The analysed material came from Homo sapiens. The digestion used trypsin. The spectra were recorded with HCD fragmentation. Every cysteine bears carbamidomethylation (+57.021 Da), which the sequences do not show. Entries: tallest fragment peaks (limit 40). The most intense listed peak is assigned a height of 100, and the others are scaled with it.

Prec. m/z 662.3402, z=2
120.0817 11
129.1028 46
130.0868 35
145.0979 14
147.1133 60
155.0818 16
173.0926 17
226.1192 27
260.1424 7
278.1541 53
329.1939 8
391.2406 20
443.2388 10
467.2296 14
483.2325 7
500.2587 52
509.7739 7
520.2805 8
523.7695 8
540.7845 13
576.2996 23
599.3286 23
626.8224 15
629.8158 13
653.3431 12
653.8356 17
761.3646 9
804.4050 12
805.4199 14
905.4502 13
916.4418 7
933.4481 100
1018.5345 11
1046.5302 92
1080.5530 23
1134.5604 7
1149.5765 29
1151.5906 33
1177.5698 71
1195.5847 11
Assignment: ATAFQREELMK
Reliability: 99%
Elemental formula: C57H94N16O18S | Calculated monoisotopic mass: 1322.6653 Da | Precursor error: +0.4 ppm | Intensity explained: 85% | Backbone bonds with an ion: 8 of 10 | Protein's organism: Homo sapiens | Measured neutral mass: 1322.666 Da
Explained peaks: y1 (147.1133); y2 (278.1541); y3 (391.2406); y4 (520.2805); y6 (805.4199); y8 (1080.5530); y8++ (540.7845); y9 (1151.5906); y9++ (576.2996); y10++ (626.8224); b2 (173.0926); b7 (804.4050); b8 (933.4481); b8++ (467.2296); b9 (1046.5302); b9++ (523.7695); b10 (1177.5698); y1-H2O (129.1028); y1-NH3 (130.0868); y2-H2O (260.1424); y9-NH3 (1134.5604); b2-H2O (155.0818); b3-H2O (226.1192); a2 (145.0979); a8 (905.4502); a9 (1018.5345); a10 (1149.5765); p-H2O++ (653.3431); p-NH3++ (653.8356); F immonium (120.0817)